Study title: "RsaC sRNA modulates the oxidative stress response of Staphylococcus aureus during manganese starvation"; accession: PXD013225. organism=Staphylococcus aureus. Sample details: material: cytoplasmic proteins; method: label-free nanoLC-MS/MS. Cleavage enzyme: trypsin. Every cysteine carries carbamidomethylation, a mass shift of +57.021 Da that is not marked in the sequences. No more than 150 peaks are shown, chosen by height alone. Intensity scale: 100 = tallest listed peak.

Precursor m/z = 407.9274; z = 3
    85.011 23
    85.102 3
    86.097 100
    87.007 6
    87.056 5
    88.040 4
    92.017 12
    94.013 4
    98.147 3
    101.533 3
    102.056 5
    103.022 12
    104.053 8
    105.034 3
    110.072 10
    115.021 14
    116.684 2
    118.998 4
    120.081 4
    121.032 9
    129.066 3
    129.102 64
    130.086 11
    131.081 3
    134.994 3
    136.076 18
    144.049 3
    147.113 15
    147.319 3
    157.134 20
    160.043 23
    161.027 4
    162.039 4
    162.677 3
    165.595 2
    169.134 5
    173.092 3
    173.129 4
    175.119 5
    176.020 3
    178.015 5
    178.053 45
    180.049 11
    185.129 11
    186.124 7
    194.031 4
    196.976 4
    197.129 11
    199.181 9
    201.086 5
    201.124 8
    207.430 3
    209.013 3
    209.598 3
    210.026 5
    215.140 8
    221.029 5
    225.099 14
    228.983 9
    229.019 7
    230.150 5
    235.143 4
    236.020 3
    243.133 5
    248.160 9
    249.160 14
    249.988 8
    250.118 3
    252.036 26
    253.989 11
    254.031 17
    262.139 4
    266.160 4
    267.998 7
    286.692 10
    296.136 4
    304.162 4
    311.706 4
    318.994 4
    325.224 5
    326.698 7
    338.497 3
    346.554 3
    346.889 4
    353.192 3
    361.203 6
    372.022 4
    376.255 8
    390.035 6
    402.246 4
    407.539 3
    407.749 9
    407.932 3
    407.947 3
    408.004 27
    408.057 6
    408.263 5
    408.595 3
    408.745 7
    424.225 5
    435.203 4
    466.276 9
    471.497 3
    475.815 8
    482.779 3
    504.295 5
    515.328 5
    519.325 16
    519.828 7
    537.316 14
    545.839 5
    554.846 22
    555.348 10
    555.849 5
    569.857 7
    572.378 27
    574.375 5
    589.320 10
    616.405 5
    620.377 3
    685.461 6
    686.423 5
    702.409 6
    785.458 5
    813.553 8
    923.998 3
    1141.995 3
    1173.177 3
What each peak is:
imm L/I	86.097
y1-H2O	129.102
y5	572.378
y10^2	554.846
a2	157.134
y9^2	519.325
y1	147.113
b5	537.316
y1-NH3	130.086
b2	185.129
imm H	110.072
y5^2	286.692
y10^2 isotope	555.348
y2	248.160
int(SHKL)	466.276
y8^2	475.815
y3	376.255
y7	813.553
y9^2 isotope	519.828
y6	685.461
y10-H2O^2	545.839
y10^2 2nd isotope	555.849
y2-H2O	230.150
int(PVK)	325.224
int(ASH)	296.136
int(SHK)	353.192
y9^3	346.554
Plausible peptides:
#1 LASHKLPVKTK (99%)
Chemical formula: C56H100N16O14
Mass error: -0.1 ppm
Backbone bonds with an ion: 9 of 10
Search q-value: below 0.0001
Protein match: Large ribosomal subunit protein uL16 (rplP, Q99S28)
Position in protein: 120-130
Organism: Staphylococcus aureus
Neutral mass: 1220.760 Da
Order not fixed by the main ion series: P7-V8